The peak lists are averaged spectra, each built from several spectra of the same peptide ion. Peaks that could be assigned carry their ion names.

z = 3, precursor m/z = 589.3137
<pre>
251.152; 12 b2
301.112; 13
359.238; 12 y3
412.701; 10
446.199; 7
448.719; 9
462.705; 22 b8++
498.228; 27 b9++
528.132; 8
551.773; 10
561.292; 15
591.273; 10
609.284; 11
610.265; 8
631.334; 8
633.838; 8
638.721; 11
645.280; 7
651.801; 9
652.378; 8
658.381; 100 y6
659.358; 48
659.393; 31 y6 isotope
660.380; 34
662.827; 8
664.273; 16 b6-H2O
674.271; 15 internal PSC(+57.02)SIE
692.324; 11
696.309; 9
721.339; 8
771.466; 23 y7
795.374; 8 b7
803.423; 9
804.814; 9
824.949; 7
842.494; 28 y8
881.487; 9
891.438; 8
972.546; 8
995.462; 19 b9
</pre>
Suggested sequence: LHPSC(+57.02)SIEAIGELIAR
Assignment confidence: 0.90
Chemical formula: C76H128N22O24S
Monoisotopic mass: 1764.9193 Da
Share of listed intensity explained: 49%
Backbone bonds with an ion: 6 of 15
Order not shown by the fragments: L1-H2, P3-I7, G11-L13, I14-R16

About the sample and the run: Organism: Zea mays. The method of fragmentation was CID.